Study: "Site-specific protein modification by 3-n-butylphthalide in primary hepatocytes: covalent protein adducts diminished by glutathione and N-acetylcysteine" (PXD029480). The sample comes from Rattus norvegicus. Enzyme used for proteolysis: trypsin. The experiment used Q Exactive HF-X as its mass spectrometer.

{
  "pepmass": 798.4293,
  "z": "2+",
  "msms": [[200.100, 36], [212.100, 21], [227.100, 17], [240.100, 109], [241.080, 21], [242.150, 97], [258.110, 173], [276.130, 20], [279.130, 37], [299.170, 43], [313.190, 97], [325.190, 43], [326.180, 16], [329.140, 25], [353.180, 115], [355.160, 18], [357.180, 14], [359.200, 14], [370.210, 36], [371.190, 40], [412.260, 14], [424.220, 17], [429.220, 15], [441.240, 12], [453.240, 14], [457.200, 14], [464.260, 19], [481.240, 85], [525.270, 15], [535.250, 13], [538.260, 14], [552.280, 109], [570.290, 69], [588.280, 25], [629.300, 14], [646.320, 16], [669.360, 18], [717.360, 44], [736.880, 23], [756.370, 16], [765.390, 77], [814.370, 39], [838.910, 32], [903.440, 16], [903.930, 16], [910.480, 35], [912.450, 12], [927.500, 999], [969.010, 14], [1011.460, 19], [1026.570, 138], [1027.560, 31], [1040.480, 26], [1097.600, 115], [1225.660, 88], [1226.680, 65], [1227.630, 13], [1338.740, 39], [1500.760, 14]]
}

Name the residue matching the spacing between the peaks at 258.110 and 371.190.
The gap comes to 113.080. The residue that fits is leucine or isoleucine (L/I), residue mass 113.084.

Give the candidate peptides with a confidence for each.
EQIQAVPIANSQAAR [confident]

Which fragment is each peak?
y6 (646.320); y7 +A (717.360); y9 +PI (927.500); y9++ (464.260); y10 +V (1026.570); y11 +A (1097.600); y12 +Q (1225.660); y13 +I (1338.740); b2 +EQ (258.110); b3 +I (371.190); b5 +QA (570.290); b6 +V (669.360); y6-NH3 (629.300); y9-NH3 (910.480); b2-H2O (240.100); b2-NH3 (241.080); b3-H2O (353.180); b4-H2O (481.240); b5-H2O (552.280); internal QI (242.150); internal QAV (299.170); internal QIQ (370.210)

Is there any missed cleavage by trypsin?
No, none.

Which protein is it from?
Plectin (Plec, P30427), residues 1371 to 1385 (not unique: other genes encoding it, 1).

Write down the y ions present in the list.
y6, y7, y9, y10, y11, y12 and y13.